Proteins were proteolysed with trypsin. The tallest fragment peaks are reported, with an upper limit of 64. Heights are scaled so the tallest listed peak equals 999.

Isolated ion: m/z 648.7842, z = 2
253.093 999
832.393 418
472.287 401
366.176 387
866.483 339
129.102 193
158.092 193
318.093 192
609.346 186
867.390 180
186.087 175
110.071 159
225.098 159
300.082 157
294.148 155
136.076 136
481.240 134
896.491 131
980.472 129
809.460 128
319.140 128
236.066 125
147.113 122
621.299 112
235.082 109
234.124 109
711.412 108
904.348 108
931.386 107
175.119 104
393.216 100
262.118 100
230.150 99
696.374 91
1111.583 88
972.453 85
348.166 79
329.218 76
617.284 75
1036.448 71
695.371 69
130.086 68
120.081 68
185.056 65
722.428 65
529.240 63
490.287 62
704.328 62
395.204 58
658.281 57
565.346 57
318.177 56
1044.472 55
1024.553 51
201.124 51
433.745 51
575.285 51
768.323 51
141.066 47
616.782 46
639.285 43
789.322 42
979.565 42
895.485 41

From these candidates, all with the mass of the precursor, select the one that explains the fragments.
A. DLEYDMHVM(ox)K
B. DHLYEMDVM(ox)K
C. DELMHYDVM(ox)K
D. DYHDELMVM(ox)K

Option B, DHLYEMDVM(ox)K. The matched b and y ions number 4 for A, 13 for B, 5 for C and 4 for D.

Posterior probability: 99%
Identified fragments: immonium H 110.071, y(1)-18 129.102, y(1)-17 130.086, immonium Y 136.076, y(1) 147.113, a(2) 225.098, y(2)-64 230.150, b(2)-18 235.082, b(2) 253.093, y(2) 294.148, y(3)-64 329.218, b(3)-18 348.166, b(3) 366.176, y(3) 393.216, b(4) 529.240, y(5)-64 575.285, parent-64^2 616.782, y(5) 639.285, b(5) 658.281, y(6)-64 704.328, y(6) 768.323, b(6) 789.322, y(7)-64 867.390, b(7) 904.348, y(7) 931.386, y(8)-64 980.472, y(8) 1044.472
Another precursor seems to contribute: NASQSITIYGNK (2+, m/z 648.33): b(2) 186.087, y(3) 318.177, y(4) 481.240, y(6) 695.371, y(8) 895.485